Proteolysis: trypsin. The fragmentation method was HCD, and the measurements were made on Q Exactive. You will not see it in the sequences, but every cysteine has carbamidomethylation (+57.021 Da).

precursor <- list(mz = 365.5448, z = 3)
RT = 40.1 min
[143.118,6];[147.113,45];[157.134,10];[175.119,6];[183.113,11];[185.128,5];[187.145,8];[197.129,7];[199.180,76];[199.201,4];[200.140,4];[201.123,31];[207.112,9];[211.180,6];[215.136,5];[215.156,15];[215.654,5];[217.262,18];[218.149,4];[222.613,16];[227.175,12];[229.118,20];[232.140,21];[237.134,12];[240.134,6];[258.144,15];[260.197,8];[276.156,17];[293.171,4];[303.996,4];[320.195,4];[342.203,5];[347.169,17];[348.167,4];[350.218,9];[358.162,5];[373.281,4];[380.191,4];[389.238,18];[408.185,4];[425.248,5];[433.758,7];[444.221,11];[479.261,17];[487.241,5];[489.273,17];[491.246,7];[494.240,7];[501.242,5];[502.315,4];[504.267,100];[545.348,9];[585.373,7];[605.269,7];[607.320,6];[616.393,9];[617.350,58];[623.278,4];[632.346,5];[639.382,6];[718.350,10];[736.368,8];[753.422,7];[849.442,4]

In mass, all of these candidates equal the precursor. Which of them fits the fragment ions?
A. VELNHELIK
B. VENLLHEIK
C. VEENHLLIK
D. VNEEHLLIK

Choice A (VELNHELIK). Ion matches (b and y): 10 for A, 7 for B, 7 for C and 4 for D.

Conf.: 0.99
Annotation: y1+ (147.11), y2+ (260.20), y3+ (373.28), y3++ (187.15), y5+ (639.38), y5++ (320.20), y6+ (753.42), y7++ (433.76), b2+ (229.12), b3+ (342.20), y7-NH3++ (425.25), y8-H2O++ (489.27), a2+ (201.12), internal HEL (380.19)
Likely also present: VHIEIGPDGR (3+), giving y1+ (175.12), y2+ (232.14), b2+ (237.13), y3+ (347.17), b3+ (350.22), y4+ (444.22), b4+ (479.26), y5+ (501.24)